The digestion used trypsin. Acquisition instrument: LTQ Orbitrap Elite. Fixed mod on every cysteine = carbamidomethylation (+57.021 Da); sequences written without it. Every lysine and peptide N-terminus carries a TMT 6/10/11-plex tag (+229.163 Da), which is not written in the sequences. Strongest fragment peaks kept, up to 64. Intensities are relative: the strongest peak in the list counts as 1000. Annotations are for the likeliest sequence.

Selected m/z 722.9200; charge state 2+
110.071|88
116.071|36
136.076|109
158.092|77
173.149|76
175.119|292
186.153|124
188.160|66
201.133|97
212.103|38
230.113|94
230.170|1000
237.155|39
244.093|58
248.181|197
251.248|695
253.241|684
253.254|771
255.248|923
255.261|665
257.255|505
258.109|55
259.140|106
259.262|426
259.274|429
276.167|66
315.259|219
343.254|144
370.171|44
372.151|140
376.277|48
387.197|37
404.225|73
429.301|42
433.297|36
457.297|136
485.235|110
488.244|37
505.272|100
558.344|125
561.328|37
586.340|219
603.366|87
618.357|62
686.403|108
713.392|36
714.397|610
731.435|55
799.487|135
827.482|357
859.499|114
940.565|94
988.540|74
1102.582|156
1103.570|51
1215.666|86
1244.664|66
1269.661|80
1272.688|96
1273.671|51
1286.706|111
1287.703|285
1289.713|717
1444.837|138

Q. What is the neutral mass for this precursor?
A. Evaluating 2 × (m/z − 1.00728) gives 1443.825 Da.

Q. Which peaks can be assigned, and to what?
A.
y1 +R: 175.119
y2 +T: 276.167
y3 +Q: 404.225
y4 +T: 505.272
y5 +I: 618.357
y6 +L: 731.435
y7 +Q: 859.499
y8 +E: 988.540
y9 +N: 1102.582
b1 +L: 343.254
b2 +N: 457.297
b3 +E: 586.340
b4 +Q: 714.397
b5 +L: 827.482
b6 +I: 940.565
y1-NH3: 158.092
y2-NH3: 259.140
y3-NH3: 387.197
y4-NH3: 488.244
a1: 315.259
a2: 429.301
a3: 558.344
a4: 686.403
a5: 799.487
parent: 1444.837
internal-NEQ: 372.151
internal-NEQL: 485.235
cleaved tag: 230.170

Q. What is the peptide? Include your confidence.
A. LNEQLITQTR [firm, 99%]

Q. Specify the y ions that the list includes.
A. y1, y2, y3, y4, y5, y6, y7, y8 and y9.

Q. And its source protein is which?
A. Uncharacterized protein (MGAL_10B041942, A0A8B6ED70), residues 410 to 419.